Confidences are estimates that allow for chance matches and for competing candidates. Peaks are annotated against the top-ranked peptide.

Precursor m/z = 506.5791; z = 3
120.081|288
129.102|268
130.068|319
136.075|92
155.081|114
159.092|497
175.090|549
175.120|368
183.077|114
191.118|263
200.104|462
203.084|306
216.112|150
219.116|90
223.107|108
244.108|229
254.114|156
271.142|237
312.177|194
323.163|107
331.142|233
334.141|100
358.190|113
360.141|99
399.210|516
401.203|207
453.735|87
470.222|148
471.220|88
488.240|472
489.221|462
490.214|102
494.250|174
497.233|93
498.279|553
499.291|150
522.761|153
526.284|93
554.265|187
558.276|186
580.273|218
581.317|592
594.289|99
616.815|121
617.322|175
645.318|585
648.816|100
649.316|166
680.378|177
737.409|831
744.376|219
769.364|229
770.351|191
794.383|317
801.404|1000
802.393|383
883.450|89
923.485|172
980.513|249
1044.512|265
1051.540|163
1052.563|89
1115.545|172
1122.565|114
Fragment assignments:
175.120  y1 +R
312.177  y2 +H
399.210  y3 +S
498.279  y4 +V
645.318  y5 +M[Oxidation]
323.163  y5(2+)
744.376  y6 +V
801.404  y7 +G
401.203  y7(2+)
494.250  y8(2+) +W
1044.512  y9 +G
522.761  y9(2+)
1115.545  y10 +A
558.276  y10(2+)
203.084  b2 +MA
331.142  b3 +Q
581.317  y5-64
737.409  y7-64
923.485  y8-64
980.513  y9-64
1051.540  y10-64
648.816  y12-18(2+)
649.316  y12-17(2+)
175.090  a2
200.104  int(AQ)
216.112  int(GW-28)
244.108  int(GW)
271.142  int(AQA)
334.141  int(M[Oxidation]VS)
490.214  int(WGVM[Oxidation])
159.092  Imm-W
Candidates: {"MAQAAGWGVM[Oxidation]VSHR selected as M+1": "secure"}
Modifications: oxidation on M10; Theoretical neutral mass: 1515.7075 Da; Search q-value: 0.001; Measured neutral mass: 1516.715 Da (M+1 peak); Order taken from the database: M1-A2

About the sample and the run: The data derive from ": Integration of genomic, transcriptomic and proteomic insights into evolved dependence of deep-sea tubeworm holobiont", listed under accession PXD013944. Sample details: organism: Paraescarpia echinospica with endosymbiont; material: trophosome; setting: deep-sea cold seep. Proteins were proteolysed with trypsin. Measured on LTQ Orbitrap.